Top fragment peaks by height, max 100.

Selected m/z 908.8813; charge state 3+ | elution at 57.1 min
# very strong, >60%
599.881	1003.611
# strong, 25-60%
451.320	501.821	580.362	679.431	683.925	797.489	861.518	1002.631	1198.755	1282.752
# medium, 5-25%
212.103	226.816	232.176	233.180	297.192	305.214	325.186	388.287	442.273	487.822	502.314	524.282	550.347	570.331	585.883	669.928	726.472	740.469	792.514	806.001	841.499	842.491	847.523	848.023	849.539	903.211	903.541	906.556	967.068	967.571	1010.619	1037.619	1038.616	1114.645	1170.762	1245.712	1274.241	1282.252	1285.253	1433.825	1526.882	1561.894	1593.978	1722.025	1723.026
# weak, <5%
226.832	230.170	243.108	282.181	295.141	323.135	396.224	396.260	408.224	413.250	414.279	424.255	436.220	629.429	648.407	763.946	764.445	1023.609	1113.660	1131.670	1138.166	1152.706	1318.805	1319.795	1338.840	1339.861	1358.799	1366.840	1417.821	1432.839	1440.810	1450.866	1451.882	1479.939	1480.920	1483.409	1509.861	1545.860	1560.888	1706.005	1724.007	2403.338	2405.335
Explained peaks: y1 (451.32), y2 (580.36), y3 (679.43), y4 (792.51), y5 (849.54), y6 (906.56), y7 (1003.61), y7 2+ (502.31), y8 (1131.67), y9 (1245.71), y10 (1358.80), y12 (1526.88), y12 2+ (763.95), b1 (442.27), b2 (570.33), b3 (1002.63), b3 2+ (501.82), b4 2+ (550.35), b5 (1198.76), b5 2+ (599.88), b6 2+ (648.41), b7 (1366.84), b7 2+ (683.93), b8 (1479.94), b8 2+ (740.47), b9 (1593.98), b9 2+ (797.49), b10 (1722.03), b10 2+ (861.52), b13 2+ (967.07), b14 2+ (1023.61), y8-H2O (1113.66), y8-NH3 (1114.65), y12-NH3 (1509.86), a1 (414.28), a5 (1170.76), parent-NH3 3+ (903.21), internal PGG (212.10), internal NQ (243.11), internal PAL (282.18), internal PGGI (325.19), internal PALN (396.22), internal PGGIV (424.26), internal PALNQ (524.28), internal K(tmtpro)PV (629.43), cleaved tag (305.21), y12 2+ 13C (764.45), parent-NH3 3+ 13C (903.54), b13 2+ 13C (967.57), b10 13C (1723.03)
Leading candidate: (tmtpro)-HQK(tmtpro)PVPALNQPGGIVEK(tmtpro) - very high
Calculated mass: 2723.6268 Da | Bonds covered: 16 of 16 | Order not shown by the fragments: none

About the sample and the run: Protease used: trypsin. The instrument in this experiment was Orbitrap Fusion Lumos.